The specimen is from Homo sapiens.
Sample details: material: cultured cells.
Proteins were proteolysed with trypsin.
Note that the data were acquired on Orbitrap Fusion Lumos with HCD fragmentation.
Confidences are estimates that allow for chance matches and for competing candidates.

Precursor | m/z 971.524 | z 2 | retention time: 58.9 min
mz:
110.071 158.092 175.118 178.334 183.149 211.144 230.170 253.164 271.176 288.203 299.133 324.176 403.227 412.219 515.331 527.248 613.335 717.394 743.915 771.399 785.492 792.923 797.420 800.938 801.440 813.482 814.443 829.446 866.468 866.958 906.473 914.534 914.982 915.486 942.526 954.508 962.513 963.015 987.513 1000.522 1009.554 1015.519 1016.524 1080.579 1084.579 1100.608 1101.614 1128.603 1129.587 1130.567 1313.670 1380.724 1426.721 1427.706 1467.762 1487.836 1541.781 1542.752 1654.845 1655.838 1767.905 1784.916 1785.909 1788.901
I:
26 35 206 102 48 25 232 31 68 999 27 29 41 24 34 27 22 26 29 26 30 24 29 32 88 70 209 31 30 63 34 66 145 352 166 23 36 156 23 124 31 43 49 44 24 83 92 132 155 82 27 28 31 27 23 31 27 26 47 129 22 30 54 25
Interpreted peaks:
* 175.12 = y1 +R
* 288.20 = y2 +L
* 403.23 = y3 +D
* 717.39 = y6 +SNL
* 814.44 = y7 +P
* 1000.52 = y8 +W
* 743.92 = y10++ +K(tmt)E
* 800.94 = y11++ +N
* 866.47 = y12++ +M
* 914.98 = y13++ +P
* 211.14 = b2 +LP
* 813.48 = b5 +MNK(tmt)
* 942.53 = b6 +E
* 1128.60 = b7 +W
* 613.34 = b8++ +P
* 1426.72 = b10 +SN
* 1654.85 = b12 +LD
* 1767.91 = b13 +L
* 158.09 = y1-NH3
* 271.18 = y2-NH3
* 797.42 = y7-NH3
* 906.47 = y13-NH3++
* 324.18 = b3-H2O
* 183.15 = a2
* 785.49 = a5
* 914.53 = a6
* 1100.61 = a7
* 962.51 = parent-H2O++
* 963.02 = parent-NH3++
* 299.13 = int. PSN
* 412.22 = int. PSNL
* 527.25 = int. PSNLD
* 829.45 = int. PMNK(tmt)E
* 1015.52 = int. PMNK(tmt)EW
* 230.17 = tag ion
* 1016.52 = int. PMNK(tmt)EW iso1
* 1101.61 = a7 iso1
Leading candidate: LPMNK(tmt)EWPSNLDLR
Match confidence: secure, 99%
Mods: a TMT 6/10/11-plex tag on K5 | Monoisotopic mass: 1941.0345 Da | Explained intensity: 69% | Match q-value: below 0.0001 | Stretches of unproven order: S9-N10